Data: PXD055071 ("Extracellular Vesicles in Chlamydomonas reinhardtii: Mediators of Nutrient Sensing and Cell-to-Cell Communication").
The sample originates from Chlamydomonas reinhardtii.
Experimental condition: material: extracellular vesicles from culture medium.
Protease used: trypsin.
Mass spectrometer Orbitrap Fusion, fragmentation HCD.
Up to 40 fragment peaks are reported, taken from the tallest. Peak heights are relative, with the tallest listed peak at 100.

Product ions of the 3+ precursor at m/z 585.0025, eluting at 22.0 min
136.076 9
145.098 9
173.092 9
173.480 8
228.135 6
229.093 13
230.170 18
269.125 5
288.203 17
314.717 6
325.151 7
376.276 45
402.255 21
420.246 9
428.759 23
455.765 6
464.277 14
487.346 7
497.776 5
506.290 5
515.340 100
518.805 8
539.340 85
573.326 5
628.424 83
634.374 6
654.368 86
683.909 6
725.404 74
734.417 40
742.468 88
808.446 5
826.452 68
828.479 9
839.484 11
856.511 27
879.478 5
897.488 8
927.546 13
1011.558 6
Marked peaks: 136.08 Y immonium; 145.10 internal AT-CO; 173.09 internal AT; 228.14 internal LN; 229.09 internal NN; 230.17 whole tag; 376.28 y1; 402.26 b2; 487.35 a3; 515.34 b3; 539.34 y2; 628.42 b4; 654.37 y3; 725.40 y4; 742.47 b5; 808.45 y5-H2O; 826.45 y5; 839.48 b6-NH3; 856.51 b6; 879.48 y6-H2O; 897.49 y6; 927.55 b7
Proposed peptide: (tmt)-TALLNNATADYK(tmt)
Match probability: 0.99
Other possibilities: none close
Mods: a TMT 6/10/11-plex tag on the N-terminus and a TMT 6/10/11-plex tag on K12
Elemental formula: C72[13C]8H131N17[15N]2O24
Monoisotopic mass: 1751.9823 Da
Mass error: +1.9 ppm
Share of listed intensity explained: 81%
Bond coverage: 10 of 11
Source protein: 1,3-beta-glucan synthase (CHLRE_13g574900v5, A0A2K3CZX6)
Residues the ladder does not order: T1-A2